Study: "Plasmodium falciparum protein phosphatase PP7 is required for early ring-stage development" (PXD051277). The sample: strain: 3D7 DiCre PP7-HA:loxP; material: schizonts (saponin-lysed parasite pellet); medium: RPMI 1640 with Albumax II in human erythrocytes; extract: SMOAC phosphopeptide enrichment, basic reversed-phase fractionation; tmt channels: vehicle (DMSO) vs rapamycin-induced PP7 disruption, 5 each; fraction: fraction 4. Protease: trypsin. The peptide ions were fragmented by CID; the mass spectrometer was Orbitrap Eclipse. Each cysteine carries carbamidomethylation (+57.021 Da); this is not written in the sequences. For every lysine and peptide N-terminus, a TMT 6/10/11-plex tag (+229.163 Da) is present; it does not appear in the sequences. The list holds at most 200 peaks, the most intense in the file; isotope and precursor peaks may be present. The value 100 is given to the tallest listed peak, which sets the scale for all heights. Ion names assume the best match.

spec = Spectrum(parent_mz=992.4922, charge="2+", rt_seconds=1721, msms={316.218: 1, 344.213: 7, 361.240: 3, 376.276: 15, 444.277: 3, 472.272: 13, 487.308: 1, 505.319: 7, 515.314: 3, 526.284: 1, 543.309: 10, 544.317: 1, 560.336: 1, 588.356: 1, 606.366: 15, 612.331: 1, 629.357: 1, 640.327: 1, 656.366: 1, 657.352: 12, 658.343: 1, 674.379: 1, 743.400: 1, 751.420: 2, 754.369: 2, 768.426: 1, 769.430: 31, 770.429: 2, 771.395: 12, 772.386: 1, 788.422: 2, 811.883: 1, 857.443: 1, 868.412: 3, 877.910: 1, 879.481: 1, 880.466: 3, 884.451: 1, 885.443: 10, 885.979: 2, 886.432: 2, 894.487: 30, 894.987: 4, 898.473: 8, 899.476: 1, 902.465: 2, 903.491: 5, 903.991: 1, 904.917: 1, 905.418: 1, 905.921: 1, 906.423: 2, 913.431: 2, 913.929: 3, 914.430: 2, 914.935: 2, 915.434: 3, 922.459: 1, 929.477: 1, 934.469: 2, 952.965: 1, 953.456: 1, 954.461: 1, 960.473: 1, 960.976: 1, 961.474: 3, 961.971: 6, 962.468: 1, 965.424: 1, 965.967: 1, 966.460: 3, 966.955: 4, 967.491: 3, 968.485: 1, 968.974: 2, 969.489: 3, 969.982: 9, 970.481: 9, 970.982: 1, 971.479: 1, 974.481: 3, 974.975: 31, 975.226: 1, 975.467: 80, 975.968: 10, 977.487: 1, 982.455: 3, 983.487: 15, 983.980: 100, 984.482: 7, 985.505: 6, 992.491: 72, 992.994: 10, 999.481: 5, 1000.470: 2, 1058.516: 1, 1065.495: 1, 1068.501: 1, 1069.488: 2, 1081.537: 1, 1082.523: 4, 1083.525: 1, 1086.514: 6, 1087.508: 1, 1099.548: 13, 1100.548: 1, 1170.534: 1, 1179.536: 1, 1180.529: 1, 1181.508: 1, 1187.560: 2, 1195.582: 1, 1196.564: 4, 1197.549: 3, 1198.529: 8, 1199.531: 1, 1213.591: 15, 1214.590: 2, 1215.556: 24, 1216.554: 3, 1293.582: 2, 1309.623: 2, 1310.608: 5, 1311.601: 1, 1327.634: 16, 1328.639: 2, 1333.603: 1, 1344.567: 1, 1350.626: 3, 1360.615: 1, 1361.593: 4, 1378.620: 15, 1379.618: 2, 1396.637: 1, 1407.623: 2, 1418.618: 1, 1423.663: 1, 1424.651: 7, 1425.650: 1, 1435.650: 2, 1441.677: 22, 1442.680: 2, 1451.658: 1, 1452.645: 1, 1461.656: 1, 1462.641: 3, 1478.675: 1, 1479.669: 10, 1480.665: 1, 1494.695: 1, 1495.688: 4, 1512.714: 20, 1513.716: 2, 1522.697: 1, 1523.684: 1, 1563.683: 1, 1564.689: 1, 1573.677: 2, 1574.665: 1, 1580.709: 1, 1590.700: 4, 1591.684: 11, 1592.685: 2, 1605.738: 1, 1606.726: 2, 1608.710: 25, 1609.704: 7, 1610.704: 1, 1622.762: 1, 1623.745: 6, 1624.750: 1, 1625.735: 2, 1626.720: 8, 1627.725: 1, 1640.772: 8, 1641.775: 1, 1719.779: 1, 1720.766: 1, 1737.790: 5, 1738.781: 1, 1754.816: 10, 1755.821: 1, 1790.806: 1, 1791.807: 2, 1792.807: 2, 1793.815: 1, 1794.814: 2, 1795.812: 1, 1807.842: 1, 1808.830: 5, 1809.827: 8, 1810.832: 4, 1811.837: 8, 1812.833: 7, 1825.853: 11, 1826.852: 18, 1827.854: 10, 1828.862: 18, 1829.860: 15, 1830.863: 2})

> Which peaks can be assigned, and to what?
376.276 -> y1, 505.319 -> y2, 606.366 -> y3, 769.430 -> y4, 898.473 -> y5, 985.505 -> y6, 1099.548 -> y7, 1213.591 -> y8, 1327.634 -> y9, 1441.677 -> y10, 1512.714 -> y11, 1640.772 -> y12, 344.213 -> b1, 472.272 -> b2, 543.309 -> b3, 657.352 -> b4, 771.395 -> b5, 885.443 -> b6, 999.481 -> b7, 1086.514 -> b8, 1215.556 -> b9, 1378.620 -> b10, 1479.669 -> b11, 1608.710 -> b12, 487.308 -> y2-H2O, 588.356 -> y3-H2O, 751.420 -> y4-H2O, 880.466 -> y5-H2O, 967.491 -> y6-H2O, 1081.537 -> y7-H2O, 1082.523 -> y7-NH3, 1195.582 -> y8-H2O, 1196.564 -> y8-NH3, 1309.623 -> y9-H2O, 1310.608 -> y9-NH3, 1423.663 -> y10-H2O, 1424.651 -> y10-NH3, 1494.695 -> y11-H2O, 1495.688 -> y11-NH3, 1622.762 -> y12-H2O, 1623.745 -> y12-NH3, 811.883 -> y12-H2O 2+, 526.284 -> b3-NH3, 640.327 -> b4-NH3, 754.369 -> b5-NH3, 868.412 -> b6-NH3, 982.455 -> b7-NH3, 1068.501 -> b8-H2O, 1069.488 -> b8-NH3, 1197.549 -> b9-H2O, 1198.529 -> b9-NH3, 1360.615 -> b10-H2O, 1361.593 -> b10-NH3, 1461.656 -> b11-H2O, 1462.641 -> b11-NH3, 1590.700 -> b12-H2O, 1591.684 -> b12-NH3, 316.218 -> a1, 444.277 -> a2, 515.314 -> a3, 629.357 -> a4, 743.400 -> a5, 857.443 -> a6, 1058.516 -> a8, 1187.560 -> a9, 1350.626 -> a10, 1580.709 -> a12, 983.487 -> prec-H2O 2+, 983.980 -> prec-NH3 2+, 992.491 -> prec 2+, 544.317 -> b3 isotope, 770.429 -> y4 isotope, 899.476 -> y5 isotope, 984.482 -> prec-NH3 2+ isotope, 992.994 -> prec 2+ isotope, 1083.525 -> y7-NH3 isotope, 1087.508 -> b8 isotope, 1100.548 -> y7 isotope, 1199.531 -> b9-NH3 isotope, 1214.590 -> y8 isotope, 1216.554 -> b9 isotope, 1311.601 -> y9-NH3 isotope, 1328.639 -> y9 isotope, 1379.618 -> b10 isotope, 1425.650 -> y10-NH3 isotope, 1442.680 -> y10 isotope, 1480.665 -> b11 isotope, 1513.716 -> y11 isotope, 1592.685 -> b12-NH3 isotope, 1609.704 -> b12 isotope, 1610.704 -> b12 2nd isotope, 1624.750 -> y12-NH3 isotope, 1641.775 -> y12 isotope

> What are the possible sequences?
NQANNNNSEYTEK
How sure: very strong
Next best: -

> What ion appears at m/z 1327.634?
m/z 1327.634, ion y9, the last 9 residues (NNNSEYTEK), charge 1+.

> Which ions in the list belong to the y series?
y1, y2, y3, y4, y5, y6, y7, y8, y9, y10, y11 and y12.

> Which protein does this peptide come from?
RRM domain-containing protein (PF3D7_1317300, A0A5K1K8R1), residues 250 to 262.